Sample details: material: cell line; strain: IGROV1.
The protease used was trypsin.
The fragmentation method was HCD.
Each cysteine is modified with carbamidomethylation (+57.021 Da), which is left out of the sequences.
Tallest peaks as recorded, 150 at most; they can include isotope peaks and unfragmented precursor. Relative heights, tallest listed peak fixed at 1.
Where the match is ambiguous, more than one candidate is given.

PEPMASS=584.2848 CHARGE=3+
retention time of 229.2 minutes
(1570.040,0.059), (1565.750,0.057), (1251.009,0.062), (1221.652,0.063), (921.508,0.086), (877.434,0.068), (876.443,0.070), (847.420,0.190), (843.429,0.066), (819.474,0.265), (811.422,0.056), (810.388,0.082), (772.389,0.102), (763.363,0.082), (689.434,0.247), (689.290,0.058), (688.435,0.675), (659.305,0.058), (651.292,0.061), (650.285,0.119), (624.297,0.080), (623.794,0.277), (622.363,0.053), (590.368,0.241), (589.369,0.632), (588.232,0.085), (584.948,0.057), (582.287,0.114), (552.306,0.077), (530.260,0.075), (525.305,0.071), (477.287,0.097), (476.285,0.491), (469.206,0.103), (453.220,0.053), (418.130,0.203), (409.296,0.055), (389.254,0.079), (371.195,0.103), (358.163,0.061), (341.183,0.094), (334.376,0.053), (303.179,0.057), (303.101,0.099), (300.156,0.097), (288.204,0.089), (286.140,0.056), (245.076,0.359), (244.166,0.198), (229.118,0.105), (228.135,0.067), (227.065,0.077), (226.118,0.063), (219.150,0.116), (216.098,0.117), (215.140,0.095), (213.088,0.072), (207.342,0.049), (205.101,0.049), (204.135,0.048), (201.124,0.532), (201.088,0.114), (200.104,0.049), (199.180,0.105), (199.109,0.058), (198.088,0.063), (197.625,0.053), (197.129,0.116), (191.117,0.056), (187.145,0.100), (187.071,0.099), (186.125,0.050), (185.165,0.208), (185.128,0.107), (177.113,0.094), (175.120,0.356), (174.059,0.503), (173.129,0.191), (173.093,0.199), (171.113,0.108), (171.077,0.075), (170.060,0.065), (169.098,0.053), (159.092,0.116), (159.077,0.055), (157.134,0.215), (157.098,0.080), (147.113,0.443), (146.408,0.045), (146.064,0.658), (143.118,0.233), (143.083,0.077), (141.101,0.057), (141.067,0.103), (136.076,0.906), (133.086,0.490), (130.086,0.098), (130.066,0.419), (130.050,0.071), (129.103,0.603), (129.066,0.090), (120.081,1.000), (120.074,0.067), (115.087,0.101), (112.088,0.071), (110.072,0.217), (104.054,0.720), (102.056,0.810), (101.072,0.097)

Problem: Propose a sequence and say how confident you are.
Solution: {"(ac)-MEDLGENTMVLSTLR": 0.99}

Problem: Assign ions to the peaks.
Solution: 102.056 (imm(E)), 104.054 (imm(M)), 112.088 (imm(R-NH3)), 146.064 (a1), 174.059 (b1), 175.120 (y1), 186.125 (y3-H2O^2), 286.140 (DLG internal), 288.204 (y2), 300.156 (LGE internal), 303.101 (b2), 358.163 (EDL internal), 389.254 (y3), 418.130 (b3), 476.285 (y4), 477.287 (y4 isotope), 588.232 (b5), 589.369 (y5), 590.368 (y5 isotope), 688.435 (y6), 689.434 (y6 isotope), 819.474 (y7)

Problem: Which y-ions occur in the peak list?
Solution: y1, y2, y3, y4, y5, y6 and y7.